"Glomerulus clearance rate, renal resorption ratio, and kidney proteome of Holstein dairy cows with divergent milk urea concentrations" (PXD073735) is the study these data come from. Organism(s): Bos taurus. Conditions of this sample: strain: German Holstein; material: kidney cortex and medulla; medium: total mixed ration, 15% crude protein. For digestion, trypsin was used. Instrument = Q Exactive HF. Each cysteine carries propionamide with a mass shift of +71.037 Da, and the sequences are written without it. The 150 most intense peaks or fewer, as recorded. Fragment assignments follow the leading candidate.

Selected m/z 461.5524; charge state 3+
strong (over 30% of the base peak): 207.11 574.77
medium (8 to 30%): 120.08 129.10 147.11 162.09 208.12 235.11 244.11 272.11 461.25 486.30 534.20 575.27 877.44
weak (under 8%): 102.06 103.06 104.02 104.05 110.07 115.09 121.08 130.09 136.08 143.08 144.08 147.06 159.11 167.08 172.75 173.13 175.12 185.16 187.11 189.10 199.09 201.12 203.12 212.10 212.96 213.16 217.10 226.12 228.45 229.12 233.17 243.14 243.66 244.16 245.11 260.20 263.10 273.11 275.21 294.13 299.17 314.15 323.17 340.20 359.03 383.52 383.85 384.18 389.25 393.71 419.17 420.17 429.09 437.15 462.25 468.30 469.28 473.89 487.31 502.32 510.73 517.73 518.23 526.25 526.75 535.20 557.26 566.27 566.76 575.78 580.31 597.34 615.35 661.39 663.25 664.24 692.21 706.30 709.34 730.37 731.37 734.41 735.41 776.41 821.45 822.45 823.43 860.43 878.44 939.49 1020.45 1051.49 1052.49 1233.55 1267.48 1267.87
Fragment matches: 102.06 [immonium E] | 103.06 [immonium E iso1] | 120.08 [immonium F] | 121.08 [immonium F iso1] | 129.10 [y1-H2O] | 130.09 [y1-NH3] | 147.11 [y1] | 207.11 [a2] | 208.12 [a2 iso1] | 212.10 [int(PN)] | 217.10 [b2-H2O] | 235.11 [b2] | 243.14 [int(NK)] | 243.66 [y4++] | 244.11 [int(PC-CO)] | 244.16 [y4++ iso1] | 245.11 [int(PC-CO) iso1] | 263.10 [int(FD)] | 272.11 [int(PC)] | 273.11 [int(PC) iso1] | 275.21 [y2] | 299.17 [y5-H2O++] | 314.15 [b3-H2O] | 340.20 [int(PNK)] | 383.52 [y9+++] | 383.85 [y9+++ iso1] | 384.18 [y9+++ iso2] | 389.25 [y3] | 419.17 [int(FPC)] | 420.17 [int(FPC) iso1] | 437.15 [int(CFD)] | 468.30 [y4-H2O] | 469.28 [y4-NH3] | 486.30 [y4] | 487.31 [y4 iso1] | 517.73 [y8-NH3++] | 518.23 [y8-NH3++ iso1] | 526.25 [y8++] | 526.75 [y8++ iso1] | 534.20 [int(PCFD)] | 535.20 [int(PCFD) iso1] | 566.27 [y9-NH3++] | 574.77 [y9++] | 575.27 [y9++ iso1] | 575.78 [y9++ iso2] | 597.34 [y5-H2O] | 615.35 [y5] | 663.25 [int(PCFDE)] | 730.37 [y6] | 731.37 [y6 iso1] | 877.44 [y7] | 878.44 [y7 iso1] | 1051.49 [y8] | 1052.49 [y8 iso1]
Best hit: SFPCFDEPNKK (very strong, 99%)
Monoisotopic mass: 1381.6336 Da; Precursor mass error: +1.3 ppm; Matched intensity: 78%; Bond coverage: 9 of 10; Residues whose order the peaks leave open: S1-F2